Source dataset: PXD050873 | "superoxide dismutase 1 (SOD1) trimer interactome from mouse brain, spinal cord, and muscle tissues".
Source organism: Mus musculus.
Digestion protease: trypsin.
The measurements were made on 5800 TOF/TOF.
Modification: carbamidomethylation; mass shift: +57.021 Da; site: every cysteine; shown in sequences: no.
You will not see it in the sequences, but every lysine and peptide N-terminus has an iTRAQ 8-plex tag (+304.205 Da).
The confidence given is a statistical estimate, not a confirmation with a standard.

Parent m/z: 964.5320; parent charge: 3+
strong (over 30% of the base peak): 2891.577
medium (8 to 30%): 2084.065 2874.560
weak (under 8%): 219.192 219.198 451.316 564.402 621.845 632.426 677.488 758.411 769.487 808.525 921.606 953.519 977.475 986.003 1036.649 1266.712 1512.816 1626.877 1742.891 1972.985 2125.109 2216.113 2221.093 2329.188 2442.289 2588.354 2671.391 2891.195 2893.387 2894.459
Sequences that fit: {"IITHPNFNGNTLDNDIMLIK": "high, 90%"}
Modifications: only the fixed ones
Chemical formula: C115[13C]14H211N33[15N]2O37S
Calculated mass: 2890.5836 Da
Share of listed intensity explained: 67%
Backbone bonds with an ion: 9 of 19
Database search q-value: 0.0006
Species: Sus scrofa
Stretches of unproven order: I1-T3, P5-L12, D13-N14
Peak annotations: y1 = 451.316, y2 = 564.402, y3 = 677.488, y4 = 808.525, y5 = 921.606, y6 = 1036.649, b3 = 632.426, b4 = 769.487, b12 = 1626.877, b15++ = 986.003, b16 = 2084.065, b15-NH3++ = 977.475, p = 2891.577